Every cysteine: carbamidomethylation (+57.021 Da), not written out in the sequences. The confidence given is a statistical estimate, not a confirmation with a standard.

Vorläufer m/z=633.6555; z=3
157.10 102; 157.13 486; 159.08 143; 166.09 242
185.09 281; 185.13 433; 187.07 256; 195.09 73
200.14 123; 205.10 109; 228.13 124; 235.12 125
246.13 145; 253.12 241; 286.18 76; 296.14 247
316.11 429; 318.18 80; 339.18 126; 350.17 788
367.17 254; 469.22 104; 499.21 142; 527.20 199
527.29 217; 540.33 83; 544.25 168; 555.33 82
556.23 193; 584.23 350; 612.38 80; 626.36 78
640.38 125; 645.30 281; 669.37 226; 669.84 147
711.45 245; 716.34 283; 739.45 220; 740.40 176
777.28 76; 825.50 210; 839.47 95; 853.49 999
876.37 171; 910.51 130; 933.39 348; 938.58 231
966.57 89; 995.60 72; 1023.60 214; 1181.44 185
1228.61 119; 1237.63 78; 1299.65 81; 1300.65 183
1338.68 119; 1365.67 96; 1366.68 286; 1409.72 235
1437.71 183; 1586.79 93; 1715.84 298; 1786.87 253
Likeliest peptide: LAEGRLVNLGCATGHPSF
Match confidence: secure
Alternative assignments: none
Modified residues: only the fixed ones | Precursor error: -1.2 ppm | Share of listed intensity explained: 64% | Bond coverage: 13 of 17 | Protein match: Adenosylhomocysteinase (ahcy-1, P27604) | Residues the ladder does not order: L1-A2, E3-R5, G14-H15
Annotated peaks:
157.10 102 <internal-PS-CO>; 157.13 486 <a2>; 159.08 143 <internal-TG>; 166.09 242 <y1>
185.09 281 <internal-PS>; 185.13 433 <b2>; 187.07 256 <internal-EG>; 195.09 73 <internal-GH>
200.14 123 <internal-NL-CO>; 205.10 109 <n/a>; 228.13 124 <internal-NL>; 235.12 125 <internal-HP>
246.13 145 <n/a>; 253.12 241 <y2>; 286.18 76 <a3>; 296.14 247 <internal-TGH>
316.11 429 <n/a>; 318.18 80 <n/a>; 339.18 126 <n/a>; 350.17 788 <y3>
367.17 254 <internal-ATGH>; 469.22 104 <y4-H2O>; 499.21 142 <n/a>; 527.20 199 <n/a>
527.29 217 <b5>; 540.33 83 <n/a>; 544.25 168 <y5>; 555.33 82 <n/a>
556.23 193 <n/a>; 584.23 350 <n/a>; 612.38 80 <a6>; 626.36 78 <n/a>
640.38 125 <b6>; 645.30 281 <y6>; 669.37 226 <n/a>; 669.84 147 <b13-NH3++>
711.45 245 <a7>; 716.34 283 <y7>; 739.45 220 <b7>; 740.40 176 <n/a>
777.28 76 <n/a>; 825.50 210 <a8>; 839.47 95 <n/a>; 853.49 999 <b8>
876.37 171 <y8>; 910.51 130 <n/a>; 933.39 348 <y9>; 938.58 231 <a9>
966.57 89 <b9>; 995.60 72 <a10>; 1023.60 214 <b10>; 1181.44 185 <n/a>
1228.61 119 <n/a>; 1237.63 78 <b12-NH3>; 1299.65 81 <n/a>; 1300.65 183 <n/a>
1338.68 119 <b13-NH3>; 1365.67 96 <n/a>; 1366.68 286 <n/a>; 1409.72 235 <n/a>
1437.71 183 <n/a>; 1586.79 93 <n/a>; 1715.84 298 <n/a>; 1786.87 253 <n/a>

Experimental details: Organism: Caenorhabditis elegans. The study asks whether the disordered C-terminal domain of the synaptonemal complex protein SYP-4 carries phosphorylation sites that regulate meiotic crossovers in C. elegans. HA-tagged SYP-4 was immunoprecipitated from meiotic nuclei of synchronised young adults (three biological replicates; two trypsin-digested, one chymotrypsin-digested) and analysed for phosphosites. There are no treatment or genotype comparisons. Recorded for this sample: strain: syp-4::ha(ie29); gfp::cosa-1(meIs8); genotype: HA-tagged SYP-4, GFP-tagged COSA-1; material: meiotic nuclei from germline; time: young adult (48 hours after L1); medium: peptone-enriched nematode growth medium with E. coli OP50; treatment: bait: anti-HA antibody (SYP-4::HA); extract: anti-HA immunoprecipitation, in-gel digestion. Cleaved with chymotrypsin.